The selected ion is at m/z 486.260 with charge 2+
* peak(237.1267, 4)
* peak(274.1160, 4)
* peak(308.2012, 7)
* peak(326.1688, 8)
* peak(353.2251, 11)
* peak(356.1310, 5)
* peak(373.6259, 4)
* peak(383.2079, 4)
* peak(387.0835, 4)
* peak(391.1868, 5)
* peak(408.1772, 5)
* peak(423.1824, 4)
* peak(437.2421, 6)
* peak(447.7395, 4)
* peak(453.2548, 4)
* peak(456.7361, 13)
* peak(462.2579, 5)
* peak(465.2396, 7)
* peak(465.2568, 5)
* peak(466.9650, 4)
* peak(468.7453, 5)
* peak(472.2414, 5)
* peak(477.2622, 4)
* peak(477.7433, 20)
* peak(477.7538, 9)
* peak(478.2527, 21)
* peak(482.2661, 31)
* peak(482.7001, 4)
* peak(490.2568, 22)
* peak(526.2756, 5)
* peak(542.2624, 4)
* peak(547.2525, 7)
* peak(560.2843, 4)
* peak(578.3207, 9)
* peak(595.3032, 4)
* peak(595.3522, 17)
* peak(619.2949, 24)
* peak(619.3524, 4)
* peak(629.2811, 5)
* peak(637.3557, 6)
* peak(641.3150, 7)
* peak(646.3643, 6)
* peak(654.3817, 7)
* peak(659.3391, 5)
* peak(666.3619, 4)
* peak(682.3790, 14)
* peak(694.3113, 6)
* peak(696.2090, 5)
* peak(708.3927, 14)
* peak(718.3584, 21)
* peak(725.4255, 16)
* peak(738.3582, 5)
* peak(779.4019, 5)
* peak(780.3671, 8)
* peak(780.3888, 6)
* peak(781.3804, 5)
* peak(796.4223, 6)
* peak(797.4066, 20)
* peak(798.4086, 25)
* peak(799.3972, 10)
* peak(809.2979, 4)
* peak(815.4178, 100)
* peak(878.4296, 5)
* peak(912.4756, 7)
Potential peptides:
1. RPVELSDR (secure)
Mods: none | Elemental formula: C40H70N14O14 | Monoisotopic mass: 970.5196 Da | Explained intensity: 49% | Bond coverage: 7 of 7 | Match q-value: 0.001 | Specificity: one end was not made by the enzyme
Annotation:
* peak(237.1267, 4) (?)
* peak(274.1160, 4) (?)
* peak(308.2012, 7) (?)
* peak(326.1688, 8) (int. PVE)
* peak(353.2251, 11) (b(3))
* peak(356.1310, 5) (?)
* peak(373.6259, 4) (?)
* peak(383.2079, 4) (?)
* peak(387.0835, 4) (?)
* peak(391.1868, 5) (?)
* peak(408.1772, 5) (?)
* peak(423.1824, 4) (?)
* peak(437.2421, 6) (?)
* peak(447.7395, 4) (?)
* peak(453.2548, 4) (?)
* peak(456.7361, 13) (?)
* peak(462.2579, 5) (?)
* peak(465.2396, 7) (b(4)-17)
* peak(465.2568, 5) (?)
* peak(466.9650, 4) (?)
* peak(468.7453, 5) (?)
* peak(472.2414, 5) (y(4)-18)
* peak(477.2622, 4) (?)
* peak(477.7433, 20) (?)
* peak(477.7538, 9) (p-17^2+)
* peak(478.2527, 21) (?)
* peak(482.2661, 31) (b(4))
* peak(482.7001, 4) (?)
* peak(490.2568, 22) (y(4))
* peak(526.2756, 5) (?)
* peak(542.2624, 4) (?)
* peak(547.2525, 7) (?)
* peak(560.2843, 4) (?)
* peak(578.3207, 9) (b(5)-17)
* peak(595.3032, 4) (?)
* peak(595.3522, 17) (b(5))
* peak(619.2949, 24) (y(5))
* peak(619.3524, 4) (?)
* peak(629.2811, 5) (?)
* peak(637.3557, 6) (?)
* peak(641.3150, 7) (?)
* peak(646.3643, 6) (?)
* peak(654.3817, 7) (a(6))
* peak(659.3391, 5) (?)
* peak(666.3619, 4) (?)
* peak(682.3790, 14) (b(6))
* peak(694.3113, 6) (?)
* peak(696.2090, 5) (?)
* peak(708.3927, 14) (?)
* peak(718.3584, 21) (y(6))
* peak(725.4255, 16) (?)
* peak(738.3582, 5) (?)
* peak(779.4019, 5) (b(7)-18)
* peak(780.3671, 8) (?)
* peak(780.3888, 6) (?)
* peak(781.3804, 5) (?)
* peak(796.4223, 6) (?)
* peak(797.4066, 20) (b(7))
* peak(798.4086, 25) (?)
* peak(799.3972, 10) (?)
* peak(809.2979, 4) (?)
* peak(815.4178, 100) (y(7))
* peak(878.4296, 5) (?)
* peak(912.4756, 7) (?)

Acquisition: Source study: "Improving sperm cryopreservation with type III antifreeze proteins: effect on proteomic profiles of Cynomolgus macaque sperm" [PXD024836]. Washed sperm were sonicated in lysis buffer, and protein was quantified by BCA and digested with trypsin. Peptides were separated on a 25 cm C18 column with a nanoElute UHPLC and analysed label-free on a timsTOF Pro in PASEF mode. The sample: organism: Macaca fascicularis; material: sperm. Peptides were produced with trypsin as the protease. Instrument: timsTOF Pro.